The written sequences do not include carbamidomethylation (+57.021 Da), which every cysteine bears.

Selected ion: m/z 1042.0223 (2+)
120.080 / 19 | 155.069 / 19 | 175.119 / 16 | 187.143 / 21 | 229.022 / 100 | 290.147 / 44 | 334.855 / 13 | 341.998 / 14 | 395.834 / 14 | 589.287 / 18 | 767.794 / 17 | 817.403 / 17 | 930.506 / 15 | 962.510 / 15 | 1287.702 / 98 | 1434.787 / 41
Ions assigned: 175.12 y1; 290.15 y2; 589.29 y5; 817.40 y7; 930.51 y8; 1287.70 y11; 1434.79 y12; 187.14 a2; 120.08 Imm-F
Peptide call: TLDDGFFPFIILDAIN[Deamidated]DR
Assignment confidence: highly likely, 90%
Molecular formula: C97H143N21O30
Calculated monoisotopic mass: 2082.0310 Da
Organism: Homo sapiens
Precursor neutral mass: 2082.030 Da
Order not shown by the fragments: T1-F6, P8-I10, L12-D13, A14-N16

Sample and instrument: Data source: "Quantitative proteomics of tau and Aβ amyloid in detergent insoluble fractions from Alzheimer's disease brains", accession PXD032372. The material is from Homo sapiens. Conditions of this sample: material: frontal cortex; clinical group: Alzheimer's disease. The enzyme used for digestion was trypsin. The instrument in this experiment was Orbitrap Eclipse; ions were fragmented by HCD.